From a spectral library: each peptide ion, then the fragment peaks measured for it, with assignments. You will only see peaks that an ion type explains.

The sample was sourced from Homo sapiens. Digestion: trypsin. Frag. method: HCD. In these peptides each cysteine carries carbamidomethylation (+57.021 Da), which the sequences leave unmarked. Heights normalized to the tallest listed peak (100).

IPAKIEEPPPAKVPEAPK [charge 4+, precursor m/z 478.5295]
102.055   14 [imm E]
129.102   100 [y1-H2O]
147.113   16 [y1]
244.165   37 [y2]
271.152   19 [y5 2+]
297.191   19 [y3-H2O]
315.202   17 [y3]
468.779   14 [y9 2+]
517.305   32 [y10 2+]
541.297   51 [y5]
565.831   63 [y11 2+]
600.008   40 [y17 3+]
640.366   12 [y6]
668.360   22 [internal PAKIEE]
936.550   17 [y9]
ID confidence: 99%

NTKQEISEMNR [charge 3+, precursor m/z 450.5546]
173.129   14 [internal IS-CO]
175.119   17 [y1]
188.103   4 [a2]
201.124   12 [internal IS]
258.108   4 [internal QE]
272.135   5 [y2-NH3]
289.163   5 [y2]
326.181   5 [b3-H2O]
420.202   36 [y3]
549.244   22 [y4]
583.287   4 [b5-H2O]
584.270   6 [b5-NH3]
601.295   29 [b5]
636.276   100 [y5]
749.358   10 [y6]
ID confidence: 99%